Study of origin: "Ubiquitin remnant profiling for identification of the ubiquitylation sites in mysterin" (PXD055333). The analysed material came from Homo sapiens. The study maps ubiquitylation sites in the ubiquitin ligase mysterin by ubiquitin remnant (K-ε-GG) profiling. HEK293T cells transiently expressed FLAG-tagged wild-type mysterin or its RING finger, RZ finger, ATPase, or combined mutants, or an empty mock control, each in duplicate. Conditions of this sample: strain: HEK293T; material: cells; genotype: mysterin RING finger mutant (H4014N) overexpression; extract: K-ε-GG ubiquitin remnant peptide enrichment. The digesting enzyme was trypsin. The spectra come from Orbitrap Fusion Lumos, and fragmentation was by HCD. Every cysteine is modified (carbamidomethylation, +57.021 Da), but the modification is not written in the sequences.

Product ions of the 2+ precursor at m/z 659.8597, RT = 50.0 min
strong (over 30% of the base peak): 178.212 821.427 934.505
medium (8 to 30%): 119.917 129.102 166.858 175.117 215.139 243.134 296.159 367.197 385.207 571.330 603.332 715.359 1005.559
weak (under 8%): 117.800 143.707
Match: ELAALYSPGK(+114.04)R [0.99]
Theoretical neutral mass: 1317.7041 Da | Precursor error: +0.6 ppm | Share of listed intensity explained: 57% | Bonds covered: 6 of 10 | Residues the ladder does not order: E1-L2, Y6-S7, P8-K10
Explained peaks: 821.427 -> y6+; 934.505 -> y7+; 571.330 -> y4+; 367.197 -> b4-H2O+; 1005.559 -> y8+; 385.207 -> b4+; 296.159 -> b3-H2O+; 215.139 -> a2+; 175.117 -> y1+; 243.134 -> b2+